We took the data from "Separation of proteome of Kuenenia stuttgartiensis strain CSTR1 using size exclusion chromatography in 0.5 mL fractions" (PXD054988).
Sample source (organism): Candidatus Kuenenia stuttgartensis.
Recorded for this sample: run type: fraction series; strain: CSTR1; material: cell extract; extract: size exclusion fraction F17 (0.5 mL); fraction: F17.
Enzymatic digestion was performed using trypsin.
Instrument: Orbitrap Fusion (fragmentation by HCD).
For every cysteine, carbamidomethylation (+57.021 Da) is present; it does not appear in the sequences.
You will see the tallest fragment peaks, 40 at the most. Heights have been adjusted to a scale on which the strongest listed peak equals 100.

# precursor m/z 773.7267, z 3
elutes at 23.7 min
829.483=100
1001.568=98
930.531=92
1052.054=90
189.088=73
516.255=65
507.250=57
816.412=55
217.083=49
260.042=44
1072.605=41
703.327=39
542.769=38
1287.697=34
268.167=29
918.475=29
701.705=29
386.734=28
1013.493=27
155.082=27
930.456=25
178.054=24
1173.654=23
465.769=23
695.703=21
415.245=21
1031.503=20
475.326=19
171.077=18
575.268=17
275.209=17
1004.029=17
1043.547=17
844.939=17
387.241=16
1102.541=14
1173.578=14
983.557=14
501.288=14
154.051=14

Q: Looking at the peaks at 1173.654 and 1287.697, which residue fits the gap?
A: Subtraction gives 114.043, which matches the residue mass of asparagine (N) (114.043).

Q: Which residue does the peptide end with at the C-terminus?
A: Lysine, K.

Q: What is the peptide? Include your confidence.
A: SEPGLFCQINTAATGPAETVKK (almost certain)

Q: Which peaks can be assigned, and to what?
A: 829.483 y8; 1001.568 y10; 930.531 y9; 1052.054 y20++; 189.088 a2; 217.083 b2; 1072.605 y11; 703.327 PGLFCQ internal; 1287.697 y13; 268.167 PGL internal; 918.475 y17++; 701.705 y20+++; 386.734 y7++; 155.082 PG internal; 1173.654 y12; 465.769 y9++; 415.245 y8++; 475.326 y4; 575.268 PGLFC internal; 275.209 y2; 1043.547 y20-NH3++; 844.939 y16++; 983.557 y10-H2O; 501.288 y10++